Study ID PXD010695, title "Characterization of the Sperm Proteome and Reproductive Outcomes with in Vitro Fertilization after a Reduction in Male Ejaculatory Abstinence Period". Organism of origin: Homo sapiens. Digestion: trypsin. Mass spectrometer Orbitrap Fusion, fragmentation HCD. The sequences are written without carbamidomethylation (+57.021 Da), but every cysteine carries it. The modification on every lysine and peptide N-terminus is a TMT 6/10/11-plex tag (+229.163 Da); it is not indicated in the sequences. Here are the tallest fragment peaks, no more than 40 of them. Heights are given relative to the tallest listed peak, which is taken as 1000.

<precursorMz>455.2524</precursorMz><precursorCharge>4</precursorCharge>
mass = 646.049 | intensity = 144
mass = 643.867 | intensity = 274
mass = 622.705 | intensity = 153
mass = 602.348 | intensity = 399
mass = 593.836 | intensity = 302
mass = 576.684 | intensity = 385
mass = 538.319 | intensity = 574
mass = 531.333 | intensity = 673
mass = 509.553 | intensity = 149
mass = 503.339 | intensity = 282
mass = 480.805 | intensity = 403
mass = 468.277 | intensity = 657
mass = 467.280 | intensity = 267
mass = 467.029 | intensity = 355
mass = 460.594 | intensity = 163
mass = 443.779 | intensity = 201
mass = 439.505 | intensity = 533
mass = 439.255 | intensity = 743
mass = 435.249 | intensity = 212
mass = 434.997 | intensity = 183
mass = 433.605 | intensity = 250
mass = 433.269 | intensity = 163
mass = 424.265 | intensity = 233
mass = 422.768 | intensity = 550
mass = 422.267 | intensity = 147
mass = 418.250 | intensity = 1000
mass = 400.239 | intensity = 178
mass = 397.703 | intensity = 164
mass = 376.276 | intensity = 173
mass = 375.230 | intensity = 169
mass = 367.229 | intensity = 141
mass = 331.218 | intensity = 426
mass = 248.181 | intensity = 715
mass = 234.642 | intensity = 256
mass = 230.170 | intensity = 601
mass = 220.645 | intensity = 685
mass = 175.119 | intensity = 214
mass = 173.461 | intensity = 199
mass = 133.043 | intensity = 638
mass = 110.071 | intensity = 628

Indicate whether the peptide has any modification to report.
Yes. To report: oxidation on M3.

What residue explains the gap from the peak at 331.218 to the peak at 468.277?
With a residue mass of 137.059, histidine (H) matches the gap of 137.059.

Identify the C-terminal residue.
Arginine (R).

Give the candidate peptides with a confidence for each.
THM[+15.9949]QDLKDVTR (confident)

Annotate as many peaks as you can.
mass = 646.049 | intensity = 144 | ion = none
mass = 643.867 | intensity = 274 | ion = none
mass = 622.705 | intensity = 153 | ion = none
mass = 602.348 | intensity = 399 | ion = y8++
mass = 593.836 | intensity = 302 | ion = y8-NH3++
mass = 576.684 | intensity = 385 | ion = none
mass = 538.319 | intensity = 574 | ion = y7++
mass = 531.333 | intensity = 673 | ion = none
mass = 509.553 | intensity = 149 | ion = none
mass = 503.339 | intensity = 282 | ion = none
mass = 480.805 | intensity = 403 | ion = y6++
mass = 468.277 | intensity = 657 | ion = b2
mass = 467.280 | intensity = 267 | ion = none
mass = 467.029 | intensity = 355 | ion = none
mass = 460.594 | intensity = 163 | ion = none
mass = 443.779 | intensity = 201 | ion = none
mass = 439.505 | intensity = 533 | ion = precursor-CH4SO++++ 13C
mass = 439.255 | intensity = 743 | ion = precursor-CH4SO++++
mass = 435.249 | intensity = 212 | ion = none
mass = 434.997 | intensity = 183 | ion = none
mass = 433.605 | intensity = 250 | ion = none
mass = 433.269 | intensity = 163 | ion = none
mass = 424.265 | intensity = 233 | ion = y5++
mass = 422.768 | intensity = 550 | ion = none
mass = 422.267 | intensity = 147 | ion = none
mass = 418.250 | intensity = 1000 | ion = none
mass = 400.239 | intensity = 178 | ion = none
mass = 397.703 | intensity = 164 | ion = none
mass = 376.276 | intensity = 173 | ion = none
mass = 375.230 | intensity = 169 | ion = none
mass = 367.229 | intensity = 141 | ion = none
mass = 331.218 | intensity = 426 | ion = b1
mass = 248.181 | intensity = 715 | ion = none
mass = 234.642 | intensity = 256 | ion = b2++
mass = 230.170 | intensity = 601 | ion = whole tag
mass = 220.645 | intensity = 685 | ion = none
mass = 175.119 | intensity = 214 | ion = y1
mass = 173.461 | intensity = 199 | ion = none
mass = 133.043 | intensity = 638 | ion = none
mass = 110.071 | intensity = 628 | ion = imm(H)